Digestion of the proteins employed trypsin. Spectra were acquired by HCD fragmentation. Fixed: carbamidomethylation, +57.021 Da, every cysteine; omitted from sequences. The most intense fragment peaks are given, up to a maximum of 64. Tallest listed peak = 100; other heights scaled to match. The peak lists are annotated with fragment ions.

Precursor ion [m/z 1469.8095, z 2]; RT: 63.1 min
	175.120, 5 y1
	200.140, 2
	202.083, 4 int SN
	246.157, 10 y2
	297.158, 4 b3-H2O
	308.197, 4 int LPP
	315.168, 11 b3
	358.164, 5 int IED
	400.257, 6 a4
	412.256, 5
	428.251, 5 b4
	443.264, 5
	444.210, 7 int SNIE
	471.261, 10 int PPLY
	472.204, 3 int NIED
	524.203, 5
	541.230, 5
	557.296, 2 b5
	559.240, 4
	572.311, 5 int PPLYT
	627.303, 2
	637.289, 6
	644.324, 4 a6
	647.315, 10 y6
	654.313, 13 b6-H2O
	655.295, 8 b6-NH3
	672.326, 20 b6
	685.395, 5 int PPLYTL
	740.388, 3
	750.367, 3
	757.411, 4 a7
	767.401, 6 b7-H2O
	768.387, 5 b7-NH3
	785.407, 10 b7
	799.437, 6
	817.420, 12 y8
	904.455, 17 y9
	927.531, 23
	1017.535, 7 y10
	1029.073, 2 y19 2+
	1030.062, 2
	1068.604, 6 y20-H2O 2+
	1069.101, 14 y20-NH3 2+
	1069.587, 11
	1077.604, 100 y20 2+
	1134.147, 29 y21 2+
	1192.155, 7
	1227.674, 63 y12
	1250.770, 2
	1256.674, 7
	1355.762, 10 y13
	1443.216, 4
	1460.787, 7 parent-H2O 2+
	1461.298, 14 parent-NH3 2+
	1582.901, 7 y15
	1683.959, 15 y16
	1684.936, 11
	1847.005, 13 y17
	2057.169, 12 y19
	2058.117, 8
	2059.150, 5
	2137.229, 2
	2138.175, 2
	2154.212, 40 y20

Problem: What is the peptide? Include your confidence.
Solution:
1) ISNIEDLPPLYTLNKPLLSGISNAEAR - confident

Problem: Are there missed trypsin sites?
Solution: No.